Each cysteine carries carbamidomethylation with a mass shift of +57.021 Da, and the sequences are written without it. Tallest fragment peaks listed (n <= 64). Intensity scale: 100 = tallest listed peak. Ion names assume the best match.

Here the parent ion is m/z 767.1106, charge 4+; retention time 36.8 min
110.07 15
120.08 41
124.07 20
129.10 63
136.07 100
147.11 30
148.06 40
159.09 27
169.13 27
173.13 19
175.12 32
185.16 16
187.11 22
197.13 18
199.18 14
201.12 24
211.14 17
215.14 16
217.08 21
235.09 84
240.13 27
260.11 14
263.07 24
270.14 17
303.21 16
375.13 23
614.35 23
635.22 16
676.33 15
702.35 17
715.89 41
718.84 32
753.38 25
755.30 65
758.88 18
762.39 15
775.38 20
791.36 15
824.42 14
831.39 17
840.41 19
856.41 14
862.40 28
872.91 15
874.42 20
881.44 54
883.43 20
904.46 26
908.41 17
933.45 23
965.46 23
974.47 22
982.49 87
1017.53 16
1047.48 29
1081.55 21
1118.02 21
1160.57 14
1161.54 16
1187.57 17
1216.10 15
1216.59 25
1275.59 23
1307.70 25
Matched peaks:
m/z 120.08: imm. F
m/z 136.07: imm. Y
m/z 175.12: y1
m/z 263.07: b2
m/z 303.21: y2
m/z 635.22: b6
m/z 753.38: y6
m/z 824.42: y7
m/z 881.44: y8
m/z 965.46: y18++
m/z 982.49: y9
m/z 1081.55: y10
m/z 1118.02: y21++
m/z 1216.10: y23++
m/z 1216.59: y23++ iso1
Proposed sequence: M(+15.99)DGDSLPVSAFADKADGQYVTGASAYEKR
Chance of being right: 0.90
Molecular formula: C131H201N35O48S; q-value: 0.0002; Observed mass: 3064.413 Da

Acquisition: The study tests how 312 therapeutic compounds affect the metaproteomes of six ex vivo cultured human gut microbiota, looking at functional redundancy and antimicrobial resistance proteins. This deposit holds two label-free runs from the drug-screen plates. Ex vivo fecal microbiota cultured with drugs; proteins trypsin-digested; label-free nanoLC-MS/MS on C18 tip column, 1 h gradient, Orbitrap Exploris 480, DDA top-15 HCD. Conditions of this sample: organism: human gut metagenome; material: feces (ex vivo cultured gut microbiota). Peptides were produced with trypsin as the protease. Which instrument and fragmentation? Orbitrap Exploris 480 and HCD.